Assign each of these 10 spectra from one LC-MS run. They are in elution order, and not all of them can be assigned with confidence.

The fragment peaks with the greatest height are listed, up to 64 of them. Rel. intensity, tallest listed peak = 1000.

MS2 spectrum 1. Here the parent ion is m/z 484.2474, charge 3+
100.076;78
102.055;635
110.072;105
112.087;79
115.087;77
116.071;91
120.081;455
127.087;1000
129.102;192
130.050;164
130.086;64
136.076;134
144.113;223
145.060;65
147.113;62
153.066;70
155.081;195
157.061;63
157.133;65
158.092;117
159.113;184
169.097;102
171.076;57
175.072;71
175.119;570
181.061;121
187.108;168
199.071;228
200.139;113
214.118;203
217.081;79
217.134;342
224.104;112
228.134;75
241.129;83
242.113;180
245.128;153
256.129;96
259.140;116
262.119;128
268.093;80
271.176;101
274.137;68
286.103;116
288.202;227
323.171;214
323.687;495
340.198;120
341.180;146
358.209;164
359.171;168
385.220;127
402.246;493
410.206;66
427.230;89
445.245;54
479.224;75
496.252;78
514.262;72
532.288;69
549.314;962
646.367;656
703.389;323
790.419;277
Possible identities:
1. (+43.01)-KSVSSESGPFNLR - highly likely
Calculated mass: 1449.7212 Da | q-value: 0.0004
Identified fragments: y1 (175.119); y2 (288.202); y3 (402.246); y4 (549.314); y5 (646.367); y5(2+) (323.687); y6 (703.389); y7 (790.419); b2 (259.140); b3 (358.209); b4 (445.245); y1-NH3 (158.092); y2-NH3 (271.176); y3-NH3 (385.220); y4-NH3 (532.288); b2-H2O (241.129); b2-NH3 (242.113); b3-H2O (340.198); b3-NH3 (341.180); b4-H2O (427.230); b4-H2O(2+) (214.118); b5-H2O (514.262); a1 (144.113); GP-CO internal (127.087); SG internal (145.060); GP internal (155.081); SS-H2O internal (157.061); SV-CO internal (159.113); SV-H2O internal (169.097); SS internal (175.072); SV internal (187.108); SE-H2O internal (199.071); NL-CO internal (200.139); SE internal (217.081); PF-CO internal (217.134); NL internal (228.134); PF internal (245.128); SVS-H2O internal (256.129); FN internal (262.119); SVS internal (274.137); PFN internal (359.171); immonium E (102.055); immonium R-NH3 (112.087); immonium F (120.081)

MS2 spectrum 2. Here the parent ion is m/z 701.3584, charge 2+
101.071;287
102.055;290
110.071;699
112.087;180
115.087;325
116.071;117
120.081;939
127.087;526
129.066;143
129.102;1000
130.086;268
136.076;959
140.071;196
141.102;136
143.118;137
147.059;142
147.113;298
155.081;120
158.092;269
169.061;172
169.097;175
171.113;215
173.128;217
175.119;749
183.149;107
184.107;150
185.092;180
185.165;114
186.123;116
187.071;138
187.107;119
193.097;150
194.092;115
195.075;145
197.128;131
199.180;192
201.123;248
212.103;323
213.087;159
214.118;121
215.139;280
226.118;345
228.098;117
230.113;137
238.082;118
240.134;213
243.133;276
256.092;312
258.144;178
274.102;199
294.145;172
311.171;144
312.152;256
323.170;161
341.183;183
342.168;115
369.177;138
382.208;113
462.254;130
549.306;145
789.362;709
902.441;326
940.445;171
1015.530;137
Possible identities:
1. EGSLLLPH(+15.99)YNSR - less likely
2. EGSLLLP(+15.99)HYNSR - less likely
3. EGSILLP(+15.99)HYNSR - less likely
Identified fragments for the first candidate: y1 (175.119); y6 (789.362); y7 (902.441); y8 (1015.530); b2 (187.071); b3 (274.102); y1-NH3 (158.092); b2-H2O (169.061); b3-H2O (256.092); b4-H2O (369.177); a1 (102.055); GSL-H2O internal (240.134); GSL internal (258.144); immonium H (110.071); immonium R-NH3 (112.087); immonium Y (136.076)

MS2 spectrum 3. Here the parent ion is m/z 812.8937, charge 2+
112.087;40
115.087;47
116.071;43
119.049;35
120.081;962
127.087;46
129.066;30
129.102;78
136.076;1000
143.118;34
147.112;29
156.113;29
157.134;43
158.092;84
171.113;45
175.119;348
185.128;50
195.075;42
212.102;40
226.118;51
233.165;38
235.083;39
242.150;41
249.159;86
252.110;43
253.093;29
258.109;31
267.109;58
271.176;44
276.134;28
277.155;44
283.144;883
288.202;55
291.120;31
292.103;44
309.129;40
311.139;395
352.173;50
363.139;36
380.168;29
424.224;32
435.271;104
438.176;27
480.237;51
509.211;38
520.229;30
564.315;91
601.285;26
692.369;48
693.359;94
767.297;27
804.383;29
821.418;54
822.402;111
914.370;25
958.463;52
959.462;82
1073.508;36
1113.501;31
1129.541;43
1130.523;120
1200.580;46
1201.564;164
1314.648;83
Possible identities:
1. FYLAGNHEQ(+0.98)EFLR - highly likely
Calculated mass: 1623.7682 Da | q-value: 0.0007
Identified fragments: y1 (175.119); y2 (288.202); y3 (435.271); y4 (564.315); y5 (693.359); y6 (822.402); y7 (959.462); y7(2+) (480.237); y8 (1073.508); y9 (1130.523); y10 (1201.564); y10(2+) (601.285); y11 (1314.648); b2 (311.139); b3 (424.224); y1-NH3 (158.092); y2-NH3 (271.176); y9-NH3 (1113.501); a2 (283.144); precursor-NH3(2+) (804.383); AG internal (129.066); LA-CO internal (157.134); LA internal (185.128); LAG internal (242.150); YL-CO internal (249.159); NH internal (252.110); HE internal (267.109); YL internal (277.155); GNH internal (309.129); AGNH internal (380.168); GNHE internal (438.176); immonium R-NH3 (112.087); immonium F (120.081); immonium Y (136.076)

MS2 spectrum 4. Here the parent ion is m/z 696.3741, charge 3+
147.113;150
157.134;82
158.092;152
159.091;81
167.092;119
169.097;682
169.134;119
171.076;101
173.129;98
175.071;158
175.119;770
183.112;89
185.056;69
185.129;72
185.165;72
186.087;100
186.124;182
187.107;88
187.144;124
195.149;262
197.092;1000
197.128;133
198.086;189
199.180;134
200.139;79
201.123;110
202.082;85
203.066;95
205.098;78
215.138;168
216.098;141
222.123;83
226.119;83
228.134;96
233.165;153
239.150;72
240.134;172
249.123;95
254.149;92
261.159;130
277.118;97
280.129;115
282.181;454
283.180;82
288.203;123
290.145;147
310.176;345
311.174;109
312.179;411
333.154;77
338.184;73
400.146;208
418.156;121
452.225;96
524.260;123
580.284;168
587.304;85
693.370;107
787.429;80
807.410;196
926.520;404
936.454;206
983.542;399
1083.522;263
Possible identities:
1. DSNTLLFGQKPVTVFAH(+57.02)R - less likely
Identified fragments: y1 (175.119); y4 (587.304); y8 (983.542); b2 (203.066); b4 (418.156); y1-NH3 (158.092); b2-H2O (185.056); b4-H2O (400.146); a2 (175.071)

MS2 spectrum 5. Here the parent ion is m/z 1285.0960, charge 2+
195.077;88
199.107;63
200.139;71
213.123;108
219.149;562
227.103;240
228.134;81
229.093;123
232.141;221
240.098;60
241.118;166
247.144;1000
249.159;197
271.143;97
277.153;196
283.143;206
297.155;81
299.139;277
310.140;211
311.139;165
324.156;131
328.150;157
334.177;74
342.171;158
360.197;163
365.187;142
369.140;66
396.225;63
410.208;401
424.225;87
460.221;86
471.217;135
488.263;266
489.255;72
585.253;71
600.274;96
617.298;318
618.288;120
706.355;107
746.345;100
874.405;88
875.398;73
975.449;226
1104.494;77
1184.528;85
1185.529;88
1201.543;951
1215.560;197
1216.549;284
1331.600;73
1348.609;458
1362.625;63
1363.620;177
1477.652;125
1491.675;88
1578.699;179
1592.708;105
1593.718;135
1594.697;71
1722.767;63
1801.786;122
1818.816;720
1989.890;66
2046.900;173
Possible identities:
1. VFYLGGNPE(+14.02)TEFPETQEEQQGR - more likely than not
2. VFYLGGNPETE(+14.02)FPETQEEQQGR - less likely
Too few site-determining ions to place the modification firmly.
Identified fragments for the first candidate: y2 (232.141); y3 (360.197); y4 (488.263); y5 (617.298); y6 (746.345); y7 (874.405); y8 (975.449); y9 (1104.494); y10 (1201.543); y11 (1348.609); y12 (1477.652); y13 (1578.699); y15 (1818.816); y17 (1989.890); y18 (2046.900); b2 (247.144); b3 (410.208); y5-NH3 (600.274); y10-NH3 (1184.528); y11-NH3 (1331.600); y15-NH3 (1801.786); a2 (219.149); PE-CO internal (199.107); PE(+14.02)-CO internal (213.123); PE internal (227.103); LGG internal (228.134); GGN internal (229.093); PE(+14.02) internal (241.118); YL-CO internal (249.159); YL internal (277.153); FY-CO internal (283.143); PET-H2O internal (310.140); FY internal (311.139); PET internal (328.150); YLG internal (334.177); FYL internal (424.225); PETQE internal (585.253); y10-NH3 13C (1185.529)

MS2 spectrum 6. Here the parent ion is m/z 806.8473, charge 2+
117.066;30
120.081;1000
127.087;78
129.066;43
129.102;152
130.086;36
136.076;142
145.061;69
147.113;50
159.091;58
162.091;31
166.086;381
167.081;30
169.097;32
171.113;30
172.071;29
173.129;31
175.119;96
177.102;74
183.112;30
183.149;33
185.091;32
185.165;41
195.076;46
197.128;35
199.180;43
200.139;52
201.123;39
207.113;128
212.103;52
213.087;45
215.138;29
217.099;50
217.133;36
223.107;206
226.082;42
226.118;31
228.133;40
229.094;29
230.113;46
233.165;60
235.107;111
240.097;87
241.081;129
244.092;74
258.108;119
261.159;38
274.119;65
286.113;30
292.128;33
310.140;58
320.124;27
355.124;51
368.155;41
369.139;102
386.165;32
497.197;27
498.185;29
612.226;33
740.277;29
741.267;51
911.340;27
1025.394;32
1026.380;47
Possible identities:
1. QEQENEGNNIFSGF - highly likely
Calculated mass: 1611.6801 Da | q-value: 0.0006
Identified fragments: y1 (166.086); y2 (223.107); y3 (310.140); b2 (258.108); b3 (386.165); y3-H2O (292.128); b2-H2O (240.097); b2-NH3 (241.081); b3-H2O (368.155); b3-NH3 (369.139); b4-H2O (497.197); b4-NH3 (498.185); b5-NH3 (612.226); b6-H2O (740.277); b6-NH3 (741.267); b8-H2O (911.340); b9-H2O (1025.394); b9-NH3 (1026.380); a2 (230.113); SG-CO internal (117.066); SG internal (145.061); GN internal (172.071); NI-CO internal (200.139); FS-CO internal (207.113); FS-H2O internal (217.099); EN-H2O internal (226.082); NI internal (228.133); NN internal (229.094); IF-CO internal (233.165); FS internal (235.107); EN internal (244.092); IF internal (261.159); GNN internal (286.113); immonium F (120.081)

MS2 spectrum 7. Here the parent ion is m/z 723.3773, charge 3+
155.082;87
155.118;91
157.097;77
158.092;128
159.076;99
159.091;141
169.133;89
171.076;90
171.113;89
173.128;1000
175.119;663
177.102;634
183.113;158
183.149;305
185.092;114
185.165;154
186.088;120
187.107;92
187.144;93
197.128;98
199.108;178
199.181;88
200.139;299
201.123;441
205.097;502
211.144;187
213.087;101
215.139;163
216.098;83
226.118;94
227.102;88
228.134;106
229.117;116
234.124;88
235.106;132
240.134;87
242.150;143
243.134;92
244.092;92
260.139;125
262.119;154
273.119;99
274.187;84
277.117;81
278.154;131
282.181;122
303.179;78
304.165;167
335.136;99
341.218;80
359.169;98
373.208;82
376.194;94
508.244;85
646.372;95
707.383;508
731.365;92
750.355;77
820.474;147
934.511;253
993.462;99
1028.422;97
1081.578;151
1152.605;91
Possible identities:
1. TVSSSPIASGQAFNIGNYVVR picked at isotope +1 - highly likely
Calculated mass: 2166.1069 Da | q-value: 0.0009
Identified fragments: y1 (175.119); y2 (274.187); y6 (707.383); y7 (820.474); y8 (934.511); y9 (1081.578); y10 (1152.605); b2 (201.123); y1-NH3 (158.092); b2-H2O (183.113); a2 (173.128); ASG internal (216.098); SGQ internal (273.119); PIA internal (282.181); GNY internal (335.136)

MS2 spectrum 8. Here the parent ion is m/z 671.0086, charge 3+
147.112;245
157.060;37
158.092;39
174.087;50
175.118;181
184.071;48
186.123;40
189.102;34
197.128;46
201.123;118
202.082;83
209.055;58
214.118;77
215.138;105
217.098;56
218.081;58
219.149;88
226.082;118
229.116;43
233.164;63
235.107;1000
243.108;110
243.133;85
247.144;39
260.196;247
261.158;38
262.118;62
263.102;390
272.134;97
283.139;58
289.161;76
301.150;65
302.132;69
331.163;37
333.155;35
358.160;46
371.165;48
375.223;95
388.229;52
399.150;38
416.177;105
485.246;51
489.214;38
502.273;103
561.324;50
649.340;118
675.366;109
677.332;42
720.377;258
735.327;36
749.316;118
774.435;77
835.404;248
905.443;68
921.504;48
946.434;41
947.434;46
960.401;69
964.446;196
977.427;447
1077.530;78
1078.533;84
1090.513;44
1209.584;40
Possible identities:
1. NQQLQDLDLFVNSVDLK with a sodium ion in place of a proton (+21.982 Da); the site is not settled - about even
2. NQQLQDLDIFVNSVDIK with a sodium ion in place of a proton (+21.982 Da); the site is not settled - about even
The I/L forms fit the peaks equally well.
Identified fragments for the first candidate: y1 (147.112); y2 (260.196); y3 (375.223); y5 (561.324); y6 (675.366); y7 (774.435); y8 (921.504); b2 (243.108); b3 (371.165); b8 (977.427); b9 (1090.513); b2-NH3 (226.082); b8-NH3 (960.401); VNS-H2O internal (283.139); VNS internal (301.150); SVD internal (302.132); NSVD internal (416.177)

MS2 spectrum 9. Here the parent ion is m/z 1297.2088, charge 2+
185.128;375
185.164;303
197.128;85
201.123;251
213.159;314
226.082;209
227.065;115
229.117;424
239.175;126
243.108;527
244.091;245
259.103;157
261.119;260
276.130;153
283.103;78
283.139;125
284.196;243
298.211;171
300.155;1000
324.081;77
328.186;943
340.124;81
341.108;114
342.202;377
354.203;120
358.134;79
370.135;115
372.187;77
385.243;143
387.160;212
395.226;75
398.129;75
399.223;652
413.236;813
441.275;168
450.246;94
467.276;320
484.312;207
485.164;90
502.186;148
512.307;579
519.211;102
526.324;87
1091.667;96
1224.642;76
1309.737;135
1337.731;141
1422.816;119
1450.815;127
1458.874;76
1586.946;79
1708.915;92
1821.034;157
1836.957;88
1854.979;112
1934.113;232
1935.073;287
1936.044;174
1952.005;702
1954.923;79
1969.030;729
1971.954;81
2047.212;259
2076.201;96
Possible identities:
1. VLDLAIPVNRPGQIQSFLLSGNQN - about even
2. VLDLAIPVNRPGQLQSFLLSGNQN - about even
The I/L forms fit the peaks equally well.
Identified fragments for the first candidate: y2 (261.119); y5 (519.211); y18 (1969.030); b2 (213.159); b3 (328.186); b4 (441.275); b5 (512.307); b10 (1091.667); y2-H2O (243.108); y2-NH3 (244.091); y3-NH3 (358.134); y5-NH3 (502.186); y18-NH3 (1952.005); a2 (185.164); a5 (484.312); SGN internal (259.103); PGQ internal (283.139); LAI internal (298.211); DLA internal (300.155); LDL internal (342.202); LSGN internal (372.187); SGNQ internal (387.160); LDLA internal (413.236)

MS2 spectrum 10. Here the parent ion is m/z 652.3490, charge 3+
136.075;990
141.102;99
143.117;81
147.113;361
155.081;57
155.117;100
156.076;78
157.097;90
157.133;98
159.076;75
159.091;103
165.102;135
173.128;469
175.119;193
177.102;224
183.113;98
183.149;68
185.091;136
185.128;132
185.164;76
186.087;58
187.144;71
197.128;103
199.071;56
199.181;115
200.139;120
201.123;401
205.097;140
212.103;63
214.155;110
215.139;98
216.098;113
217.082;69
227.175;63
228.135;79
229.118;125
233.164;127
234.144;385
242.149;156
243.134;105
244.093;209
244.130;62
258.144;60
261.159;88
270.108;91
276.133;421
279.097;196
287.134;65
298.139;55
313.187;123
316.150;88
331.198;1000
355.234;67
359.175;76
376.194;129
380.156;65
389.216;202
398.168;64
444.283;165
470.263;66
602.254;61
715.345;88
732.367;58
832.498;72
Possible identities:
1. GFK(+43.01)DQIYDIFQLLPSK - highly likely
Calculated mass: 1954.0200 Da | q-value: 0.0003
Identified fragments: y1 (147.113); y2 (234.144); y3 (331.198); y4 (444.283); y7 (832.498); b2 (205.097); b3 (376.194); b6 (732.367); y3-H2O (313.187); y3-H2O(2+) (157.097); b3-NH3 (359.175); b5-NH3 (602.254); b6-NH3 (715.345); a2 (177.102); PS internal (185.091); LL-CO internal (199.181); DI-CO internal (201.123); QI-CO internal (214.155); DQ-CO internal (216.098); LL internal (227.175); DI internal (229.118); IF-CO internal (233.164); QI internal (242.149); DQ internal (244.093); IF internal (261.159); FQ internal (276.133); YD internal (279.097); K(+43.01)D internal (287.134); QLL internal (355.234); IFQ internal (389.216); immonium Y (136.075)

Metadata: enzyme=trypsin. The fragmentation method was HCD.